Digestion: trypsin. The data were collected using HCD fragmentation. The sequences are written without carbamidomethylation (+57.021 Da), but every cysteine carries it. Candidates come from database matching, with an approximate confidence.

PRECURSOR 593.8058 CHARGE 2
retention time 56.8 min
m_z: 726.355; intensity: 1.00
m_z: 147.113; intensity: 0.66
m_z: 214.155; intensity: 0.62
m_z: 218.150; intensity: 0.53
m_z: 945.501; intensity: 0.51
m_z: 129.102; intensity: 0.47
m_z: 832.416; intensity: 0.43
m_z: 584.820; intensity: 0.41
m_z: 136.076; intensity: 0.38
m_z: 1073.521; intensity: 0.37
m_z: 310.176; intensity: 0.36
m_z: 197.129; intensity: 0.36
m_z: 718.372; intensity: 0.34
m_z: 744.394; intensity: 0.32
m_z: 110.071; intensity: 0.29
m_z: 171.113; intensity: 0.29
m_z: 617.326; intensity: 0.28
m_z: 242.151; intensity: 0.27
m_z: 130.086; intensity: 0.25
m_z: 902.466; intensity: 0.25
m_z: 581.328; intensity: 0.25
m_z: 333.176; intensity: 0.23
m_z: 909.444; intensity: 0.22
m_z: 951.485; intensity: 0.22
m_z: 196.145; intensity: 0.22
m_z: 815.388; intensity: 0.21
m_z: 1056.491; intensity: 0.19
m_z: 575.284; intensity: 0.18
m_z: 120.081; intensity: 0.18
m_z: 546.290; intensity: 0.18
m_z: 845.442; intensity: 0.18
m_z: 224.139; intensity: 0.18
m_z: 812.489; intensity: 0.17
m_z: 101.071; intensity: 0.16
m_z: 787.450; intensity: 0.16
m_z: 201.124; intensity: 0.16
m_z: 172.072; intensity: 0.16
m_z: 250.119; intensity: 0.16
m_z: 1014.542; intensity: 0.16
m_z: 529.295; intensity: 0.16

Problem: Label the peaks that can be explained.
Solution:
147.113: y1
310.176: y2
581.328: y5
744.394: y6
845.442: y7
902.466: y8
1073.521: y10
171.113: b2
129.102: y1-H2O
130.086: y1-NH3
1056.491: y10-NH3
136.076: imm Y

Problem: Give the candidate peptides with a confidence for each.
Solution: LGNGTYATVYK (high, 99%)
Looks chimeric with: QLLNTANVDAK/2 at m/z 593.82, with y2 218.150, b2 242.151, y3 333.176, y5 546.290, y6 617.326, y7 718.372, y8 832.416, y9 945.501